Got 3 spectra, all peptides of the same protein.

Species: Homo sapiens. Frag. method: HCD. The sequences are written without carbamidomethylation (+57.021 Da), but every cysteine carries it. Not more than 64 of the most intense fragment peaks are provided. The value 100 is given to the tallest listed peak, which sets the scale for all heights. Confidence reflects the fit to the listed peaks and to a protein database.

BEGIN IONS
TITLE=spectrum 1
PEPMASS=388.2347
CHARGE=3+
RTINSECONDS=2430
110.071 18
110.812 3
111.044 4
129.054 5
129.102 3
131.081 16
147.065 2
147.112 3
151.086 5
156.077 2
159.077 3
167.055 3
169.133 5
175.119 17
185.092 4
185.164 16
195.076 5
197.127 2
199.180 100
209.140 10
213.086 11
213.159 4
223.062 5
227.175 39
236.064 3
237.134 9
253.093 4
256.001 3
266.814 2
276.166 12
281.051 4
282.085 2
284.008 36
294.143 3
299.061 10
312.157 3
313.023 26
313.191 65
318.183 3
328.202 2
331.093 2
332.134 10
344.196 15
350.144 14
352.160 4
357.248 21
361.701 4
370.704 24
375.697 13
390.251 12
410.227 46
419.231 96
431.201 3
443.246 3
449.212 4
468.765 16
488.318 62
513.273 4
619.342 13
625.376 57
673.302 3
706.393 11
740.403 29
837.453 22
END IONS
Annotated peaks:
175.119: y1 +R
276.166: y2 +T
488.318: y4 +VI
625.376: y5 +H
313.191: y5^2+
740.403: y6 +D
370.704: y6^2+
837.453: y7 +P
419.231: y7^2+
468.765: y8^2+ +V
227.175: b2 +LL
361.701: y6-18^2+
410.227: y7-18^2+
199.180: a2
169.133: int(VP-28)
185.092: int(PD-28)
185.164: int(LV-28)
197.127: int(VP)
209.140: int(HV-28)
213.086: int(PD)
213.159: int(LV)
237.134: int(HV)
253.093: int(DH)
312.157: int(VPD)
350.144: int(PDH)
352.160: int(DHV)
449.212: int(VPDH)
110.071: imm H
Call: LLVPDHVITR [0.99]

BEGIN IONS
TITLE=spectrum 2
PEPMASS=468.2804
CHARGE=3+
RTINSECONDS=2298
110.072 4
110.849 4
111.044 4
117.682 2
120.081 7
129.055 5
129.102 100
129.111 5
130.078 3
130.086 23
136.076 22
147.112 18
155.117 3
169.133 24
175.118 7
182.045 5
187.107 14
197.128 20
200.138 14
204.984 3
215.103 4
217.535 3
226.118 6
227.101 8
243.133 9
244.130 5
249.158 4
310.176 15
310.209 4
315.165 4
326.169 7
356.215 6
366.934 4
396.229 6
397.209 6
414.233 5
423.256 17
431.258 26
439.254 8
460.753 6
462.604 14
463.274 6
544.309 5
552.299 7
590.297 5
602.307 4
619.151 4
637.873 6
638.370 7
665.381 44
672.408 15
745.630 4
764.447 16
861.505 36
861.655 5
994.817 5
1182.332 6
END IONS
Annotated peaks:
147.112: y1 +K
310.176: y2 +Y
423.256: y3 +L
552.299: y4 +E
665.381: y5 +I
764.447: y6 +V
861.505: y7 +P
431.258: y7^2+
637.873: y11^2+
244.130: b2 +KD
414.233: b4 +VA
129.102: y1-18
130.086: y1-17
226.118: b2-18
227.101: b2-17
326.169: b3-17
396.229: b4-18
397.209: b4-17
462.604: prec-17^3+
169.133: int(PV-28)
187.107: int(DV-28)
197.128: int(PV)
200.138: int(AK)
215.103: int(DV)
243.133: int(IE)
310.209: int(PVI)
356.215: int(IEL)
439.254: int(PVIE)
136.076: imm Y
638.370: y11^2+ 13C
Call: KDVAKPVIELYK [0.99]

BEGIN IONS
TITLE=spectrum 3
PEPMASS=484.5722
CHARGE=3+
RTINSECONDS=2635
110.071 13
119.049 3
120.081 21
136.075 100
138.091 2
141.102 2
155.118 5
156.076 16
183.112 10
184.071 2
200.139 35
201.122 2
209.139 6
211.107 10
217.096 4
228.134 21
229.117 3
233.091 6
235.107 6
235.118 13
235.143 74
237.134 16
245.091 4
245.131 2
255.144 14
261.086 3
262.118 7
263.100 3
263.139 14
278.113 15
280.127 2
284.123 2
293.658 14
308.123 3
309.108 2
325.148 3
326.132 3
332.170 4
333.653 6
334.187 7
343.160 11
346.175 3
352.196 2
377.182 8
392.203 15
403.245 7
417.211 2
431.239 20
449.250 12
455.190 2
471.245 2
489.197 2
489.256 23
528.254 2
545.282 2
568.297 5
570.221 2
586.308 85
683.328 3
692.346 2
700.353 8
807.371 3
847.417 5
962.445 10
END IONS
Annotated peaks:
156.076: y1 +H
255.144: y2 +V
392.203: y3 +H
489.256: y4 +P
245.131: y4^2+
586.308: y5 +P
293.658: y5^2+
700.353: y6 +N
847.417: y7 +F
962.445: y8 +D
263.139: b2 +VY
377.182: b3 +N
237.134: y2-18
471.245: y4-18
683.328: y6-17
235.143: a2
200.139: int(NL-28)
201.122: int(LD-28)
228.134: int(NL)
229.117: int(LD)
235.107: int(DF-28)
235.118: int(PH)
262.118: int(FN)
263.100: int(DF)
278.113: int(YN)
332.170: int(PPH)
334.187: int(PHV)
343.160: int(NLD)
431.239: int(PPHV)
110.071: imm H
120.081: imm F
136.075: imm Y
Call: VYNLDFNPPHVH [0.99]

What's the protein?
Adenylate kinase 4, mitochondrial (AK4, P27144).

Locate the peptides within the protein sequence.
LLVPDHVITR (62-71), VYNLDFNPPHVH (135-146), KDVAKPVIELYK (175-186).

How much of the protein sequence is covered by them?
15% of the protein: 34 of 223 residues.